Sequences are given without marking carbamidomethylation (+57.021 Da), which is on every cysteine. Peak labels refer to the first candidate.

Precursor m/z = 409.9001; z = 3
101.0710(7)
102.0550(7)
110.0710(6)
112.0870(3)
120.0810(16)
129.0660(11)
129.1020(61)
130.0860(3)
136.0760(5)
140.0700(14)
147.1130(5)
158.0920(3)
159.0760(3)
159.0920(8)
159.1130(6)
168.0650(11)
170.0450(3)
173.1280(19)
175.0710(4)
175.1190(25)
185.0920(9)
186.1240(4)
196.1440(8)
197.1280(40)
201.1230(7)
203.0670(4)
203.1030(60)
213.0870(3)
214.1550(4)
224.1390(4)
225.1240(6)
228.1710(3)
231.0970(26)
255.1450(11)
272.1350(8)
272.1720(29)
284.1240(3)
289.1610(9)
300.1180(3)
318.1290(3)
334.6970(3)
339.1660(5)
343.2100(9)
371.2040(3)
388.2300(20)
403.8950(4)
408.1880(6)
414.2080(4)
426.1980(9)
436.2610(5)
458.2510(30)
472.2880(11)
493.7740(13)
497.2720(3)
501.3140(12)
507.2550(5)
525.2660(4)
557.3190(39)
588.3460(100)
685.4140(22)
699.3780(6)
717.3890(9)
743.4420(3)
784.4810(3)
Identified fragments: {"175.1190": "y1+", "272.1720": "y2+", "458.2510": "y3+", "557.3190": "y4+", "685.4140": "y5+", "343.2100": "y5++", "784.4810": "y6+", "436.2610": "y7++", "493.7740": "y8++", "158.0920": "y1-NH3+", "255.1450": "y2-NH3+", "334.6970": "y5-NH3++", "224.1390": "b2-H2O+", "225.1240": "b2-NH3+", "339.1660": "b3-H2O+", "426.1980": "b4-H2O+", "525.2660": "b5-H2O+", "101.0710": "a1+", "214.1550": "a2+", "403.8950": "prec-H2O+++", "112.0870": "imm. R-NH3", "159.0920": "imm. W"}
Candidate sequences:
1. QIDSVKVWPR (confidence 99%)
Chemical formula: C56H90N16O15; Theoretical neutral mass: 1226.6772 Da; Precursor mass error: +1.1 ppm; Share of listed intensity explained: 31%; Backbone bonds with an ion: 8 of 9; Peptide ends: one end was not made by the enzyme; Order taken from the database: Q1-I2

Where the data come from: Organisms in this study: Homo sapiens and Mycobacterium tuberculosis H37Rv. Recorded for this sample: material: exhaled breath condensate; extract: total protein, trypsin digest. For digestion, trypsin was used. The spectra were recorded on Q Exactive HF-X.